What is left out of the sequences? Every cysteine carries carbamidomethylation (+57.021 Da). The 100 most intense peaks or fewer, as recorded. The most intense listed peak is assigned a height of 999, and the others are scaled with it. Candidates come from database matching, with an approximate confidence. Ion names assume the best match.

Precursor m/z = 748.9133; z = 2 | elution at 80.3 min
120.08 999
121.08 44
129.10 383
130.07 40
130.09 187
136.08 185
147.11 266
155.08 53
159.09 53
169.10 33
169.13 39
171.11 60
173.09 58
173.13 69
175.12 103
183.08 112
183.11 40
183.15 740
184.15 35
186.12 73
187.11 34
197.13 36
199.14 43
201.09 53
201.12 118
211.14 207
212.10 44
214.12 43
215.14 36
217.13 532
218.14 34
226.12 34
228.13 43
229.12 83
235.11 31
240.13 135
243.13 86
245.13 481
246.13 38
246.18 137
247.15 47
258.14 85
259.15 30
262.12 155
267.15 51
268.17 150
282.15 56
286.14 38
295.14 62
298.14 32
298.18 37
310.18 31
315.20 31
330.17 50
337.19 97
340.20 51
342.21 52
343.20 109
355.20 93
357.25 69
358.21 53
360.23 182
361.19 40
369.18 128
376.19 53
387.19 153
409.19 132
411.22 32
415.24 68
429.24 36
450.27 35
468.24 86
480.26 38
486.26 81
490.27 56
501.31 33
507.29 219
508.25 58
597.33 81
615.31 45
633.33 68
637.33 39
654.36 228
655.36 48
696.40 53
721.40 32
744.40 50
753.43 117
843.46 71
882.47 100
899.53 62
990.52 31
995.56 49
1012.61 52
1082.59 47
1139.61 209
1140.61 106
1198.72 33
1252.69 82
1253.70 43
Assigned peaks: 147.11 = y1 | 246.18 = y2 | 360.23 = y3 | 507.29 = y4 | 654.36 = y5 | 753.43 = y6 | 882.47 = y7 | 995.56 = y8 | 1082.59 = y9 | 1139.61 = y10 | 1252.69 = y11 | 245.13 = b2 | 358.21 = b3 | 415.24 = b4 | 744.40 = b7 | 843.46 = b8 | 990.52 = b9 | 129.10 = y1-H2O | 130.09 = y1-NH3 | 343.20 = y3-NH3 | 490.27 = y4-NH3 | 637.33 = y5-NH3 | 340.20 = b3-H2O | 217.13 = a2 | 171.11 = int IG | 173.13 = int SI-CO | 183.11 = int SI-H2O | 183.15 = int PI-CO | 186.12 = int NV-CO | 201.12 = int SI | 211.14 = int PI | 214.12 = int NV | 215.14 = int IE-CO | 229.12 = int EV | 240.13 = int IGS-H2O | 243.13 = int IE | 247.15 = int VF | 258.14 = int IGS | 262.12 = int FN | 267.15 = int FF-CO | 268.17 = int PIG | 295.14 = int FF | 330.17 = int SIE | 355.20 = int PIGS | 361.19 = int FNV | 376.19 = int EVF | 387.19 = int GSIE | 409.19 = int FFN | 429.24 = int SIEV | 597.33 = int PIGSIE | 120.08 = immonium F | 121.08 = immonium F iso1 | 184.15 = int PI-CO iso1 | 218.14 = a2 iso1 | 246.13 = b2 iso1 | 259.15 = int IGS iso1 | 655.36 = y5 iso1 | 1140.61 = y10 iso1 | 1253.70 = y11 iso1
Plausible peptides:
#1 FPIGSIEVFFNVK (confident)
Mods: none
Theoretical neutral mass: 1495.8075 Da
Matched intensity: 78%
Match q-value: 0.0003
Protein match: lipoate--protein ligase (TDE_2647, Q73JC8)
Organism: Treponema denticola
Precursor neutral mass: 1495.812 Da

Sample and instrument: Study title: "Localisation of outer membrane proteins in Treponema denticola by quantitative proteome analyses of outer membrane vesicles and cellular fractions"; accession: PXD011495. The sample originates from Treponema denticola ATCC 35405. Experimental condition: strain: ATCC 35405. Enzymatic digestion was performed using trypsin. The instrument in this experiment was Q Exactive; ions were fragmented by HCD.